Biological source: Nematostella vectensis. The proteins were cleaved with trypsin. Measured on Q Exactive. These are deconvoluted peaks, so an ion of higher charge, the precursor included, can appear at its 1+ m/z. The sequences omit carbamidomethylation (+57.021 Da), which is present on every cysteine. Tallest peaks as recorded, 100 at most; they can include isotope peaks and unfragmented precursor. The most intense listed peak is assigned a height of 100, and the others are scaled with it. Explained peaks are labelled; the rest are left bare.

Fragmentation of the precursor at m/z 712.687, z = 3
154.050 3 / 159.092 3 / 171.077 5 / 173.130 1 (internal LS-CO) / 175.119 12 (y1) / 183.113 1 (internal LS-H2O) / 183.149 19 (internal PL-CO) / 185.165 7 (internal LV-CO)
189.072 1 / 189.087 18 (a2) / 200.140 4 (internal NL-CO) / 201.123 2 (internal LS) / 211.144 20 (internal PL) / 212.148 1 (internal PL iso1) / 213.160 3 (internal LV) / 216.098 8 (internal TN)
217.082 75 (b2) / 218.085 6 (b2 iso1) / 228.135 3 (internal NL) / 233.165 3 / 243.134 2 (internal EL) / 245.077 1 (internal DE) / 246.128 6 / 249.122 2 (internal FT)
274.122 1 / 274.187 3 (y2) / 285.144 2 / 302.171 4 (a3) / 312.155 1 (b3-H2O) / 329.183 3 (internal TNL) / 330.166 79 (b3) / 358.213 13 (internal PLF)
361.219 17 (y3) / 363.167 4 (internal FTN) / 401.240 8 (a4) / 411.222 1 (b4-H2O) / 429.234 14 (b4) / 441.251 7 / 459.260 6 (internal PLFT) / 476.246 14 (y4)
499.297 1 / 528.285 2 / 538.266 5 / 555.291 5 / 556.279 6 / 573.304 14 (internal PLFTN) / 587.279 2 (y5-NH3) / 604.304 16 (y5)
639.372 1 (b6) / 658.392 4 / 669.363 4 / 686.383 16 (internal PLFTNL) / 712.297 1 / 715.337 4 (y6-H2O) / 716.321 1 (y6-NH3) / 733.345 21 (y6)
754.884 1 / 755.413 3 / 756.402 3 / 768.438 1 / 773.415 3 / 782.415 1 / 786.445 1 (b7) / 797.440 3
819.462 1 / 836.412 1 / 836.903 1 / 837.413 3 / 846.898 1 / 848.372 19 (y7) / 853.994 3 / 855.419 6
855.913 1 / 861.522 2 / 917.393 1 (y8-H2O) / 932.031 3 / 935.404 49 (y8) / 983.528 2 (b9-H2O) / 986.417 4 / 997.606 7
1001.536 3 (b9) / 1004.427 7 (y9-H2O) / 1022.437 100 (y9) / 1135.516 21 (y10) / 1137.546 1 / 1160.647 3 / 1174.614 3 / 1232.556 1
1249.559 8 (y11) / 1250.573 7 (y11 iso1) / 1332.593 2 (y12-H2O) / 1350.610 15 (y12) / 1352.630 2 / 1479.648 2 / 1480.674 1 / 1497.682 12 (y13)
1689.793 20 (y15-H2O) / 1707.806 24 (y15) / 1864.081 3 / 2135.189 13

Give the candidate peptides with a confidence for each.
#1 SELVPLFTNLSSDEQDSVR [confident]

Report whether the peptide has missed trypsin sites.
Count: 0.

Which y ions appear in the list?
y1, y2, y3, y4, y5, y6, y7, y8, y9, y10, y11, y12, y13 and y15.

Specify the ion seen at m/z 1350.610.
m/z 1350.610: y12, the last 12 residues (TNLSSDEQDSVR), charge 1+.

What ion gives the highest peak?
The peak at m/z 1022.437 is assigned to y9, which represents the last 9 residues (SSDEQDSVR), charge 1+.